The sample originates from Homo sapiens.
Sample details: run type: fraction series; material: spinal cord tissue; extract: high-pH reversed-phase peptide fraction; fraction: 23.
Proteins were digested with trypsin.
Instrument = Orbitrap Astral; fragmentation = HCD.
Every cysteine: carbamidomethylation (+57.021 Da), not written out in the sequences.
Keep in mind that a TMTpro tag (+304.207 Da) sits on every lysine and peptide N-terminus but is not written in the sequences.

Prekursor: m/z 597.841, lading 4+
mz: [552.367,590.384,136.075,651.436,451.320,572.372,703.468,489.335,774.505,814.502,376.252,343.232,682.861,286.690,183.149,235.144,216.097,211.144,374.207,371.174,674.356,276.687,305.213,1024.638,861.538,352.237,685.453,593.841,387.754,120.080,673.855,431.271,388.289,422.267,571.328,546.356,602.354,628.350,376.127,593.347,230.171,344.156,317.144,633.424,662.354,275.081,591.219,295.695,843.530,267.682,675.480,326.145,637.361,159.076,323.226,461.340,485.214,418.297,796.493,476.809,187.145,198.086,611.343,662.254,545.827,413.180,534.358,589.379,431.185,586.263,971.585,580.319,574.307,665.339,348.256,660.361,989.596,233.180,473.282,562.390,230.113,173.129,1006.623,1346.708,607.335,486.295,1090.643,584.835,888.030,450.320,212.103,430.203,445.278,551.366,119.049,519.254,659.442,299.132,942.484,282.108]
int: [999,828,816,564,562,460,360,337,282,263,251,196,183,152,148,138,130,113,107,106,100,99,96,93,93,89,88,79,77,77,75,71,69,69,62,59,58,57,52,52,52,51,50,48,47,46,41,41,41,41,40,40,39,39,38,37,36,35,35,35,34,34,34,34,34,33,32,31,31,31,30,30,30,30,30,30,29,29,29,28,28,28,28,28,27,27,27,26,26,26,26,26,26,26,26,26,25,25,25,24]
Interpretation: AITIASQTNCPLYVTK
How sure: confident, 99%
Formula: C94[13C]14H180N22[15N]4O31S
Theoretical neutral mass: 2387.3380 Da
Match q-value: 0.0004
Protein match: Dihydropyrimidinase-related protein 3 (DPYSL3, Q14195)
Residues: 239-254
Species: Homo sapiens
Measured neutral mass: 2387.335 Da
Order not fixed by the main ion series: N9-C10, P11-L12
Fragment matches: 136.075 imm. Y, 159.076 int AS, 183.149 int PL-CO, 198.086 int SQ-H2O, 211.144 int PL, 212.103 int QT-H2O, 216.097 int SQ, 230.113 int QT, 267.682 y2-H2O(2+), 275.081 int NC, 276.687 y2(2+), 305.213 intact tag, 317.144 int SQT, 326.145 int QTN-H2O, 344.156 int QTN, 348.256 a1, 371.174 int CPL, 374.207 int PLY, 376.127 int TNC, 376.252 b1, 431.185 int SQTN, 451.320 y1, 461.340 a2, 485.214 int NCPL, 489.335 b2, 534.358 y2-H2O, 552.367 y2, 562.390 a3, 572.372 b3-H2O, 590.384 b3, 633.424 y3-H2O, 651.436 y3, 685.453 b4-H2O, 703.468 b4, 774.505 b5, 796.493 y4-H2O, 814.502 y4, 843.530 b6-H2O, 861.538 b6, 971.585 b7-H2O, 989.596 b7, 1006.623 y6-H2O, 1024.638 y6, 1090.643 b8, 1346.708 b10-H2O